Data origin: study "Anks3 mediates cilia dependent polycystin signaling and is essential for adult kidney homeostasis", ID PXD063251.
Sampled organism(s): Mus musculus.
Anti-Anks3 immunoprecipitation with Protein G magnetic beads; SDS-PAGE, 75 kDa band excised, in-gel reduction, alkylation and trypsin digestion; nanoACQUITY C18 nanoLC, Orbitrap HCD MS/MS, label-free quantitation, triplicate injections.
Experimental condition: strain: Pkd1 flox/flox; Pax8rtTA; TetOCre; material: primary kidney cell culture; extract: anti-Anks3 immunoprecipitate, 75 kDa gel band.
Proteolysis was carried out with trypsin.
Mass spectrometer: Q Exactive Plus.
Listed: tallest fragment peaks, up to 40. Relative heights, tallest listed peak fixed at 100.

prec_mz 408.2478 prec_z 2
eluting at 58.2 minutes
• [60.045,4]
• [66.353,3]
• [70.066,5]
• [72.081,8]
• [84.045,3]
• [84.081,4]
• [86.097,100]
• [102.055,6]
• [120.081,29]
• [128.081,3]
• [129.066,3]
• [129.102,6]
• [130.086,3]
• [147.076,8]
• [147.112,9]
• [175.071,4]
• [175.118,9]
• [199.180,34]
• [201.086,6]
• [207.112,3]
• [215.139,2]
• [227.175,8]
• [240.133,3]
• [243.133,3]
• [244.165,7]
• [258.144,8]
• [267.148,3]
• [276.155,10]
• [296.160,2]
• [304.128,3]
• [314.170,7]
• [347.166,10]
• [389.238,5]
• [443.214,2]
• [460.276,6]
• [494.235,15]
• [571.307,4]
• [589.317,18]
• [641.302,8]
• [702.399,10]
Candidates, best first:
1) LLEAIEK (90%)
2) LLEALEK (10%)
Modifications: none; Precursor error: +1.3 ppm; Backbone bonds with an ion: 6 of 6; Residues whose order the peaks leave open: none
Assigned peaks (best match):
• [60.045,4] = none
• [66.353,3] = none
• [70.066,5] = none
• [72.081,8] = none
• [84.045,3] = imm E-H2O
• [84.081,4] = imm K-NH3
• [86.097,100] = imm L/I
• [102.055,6] = imm E
• [120.081,29] = none
• [128.081,3] = none
• [129.066,3] = none
• [129.102,6] = y1-H2O
• [130.086,3] = y1-NH3
• [147.076,8] = none
• [147.112,9] = y1
• [175.071,4] = none
• [175.118,9] = none
• [199.180,34] = a2
• [201.086,6] = int. EA
• [207.112,3] = none
• [215.139,2] = int. LE-CO
• [227.175,8] = b2
• [240.133,3] = none
• [243.133,3] = int. LE
• [244.165,7] = none
• [258.144,8] = y2-H2O
• [267.148,3] = none
• [276.155,10] = y2
• [296.160,2] = int. LEA-H2O
• [304.128,3] = none
• [314.170,7] = int. LEA
• [347.166,10] = none
• [389.238,5] = y3
• [443.214,2] = int. EAIE
• [460.276,6] = y4
• [494.235,15] = none
• [571.307,4] = y5-H2O
• [589.317,18] = y5
• [641.302,8] = none
• [702.399,10] = y6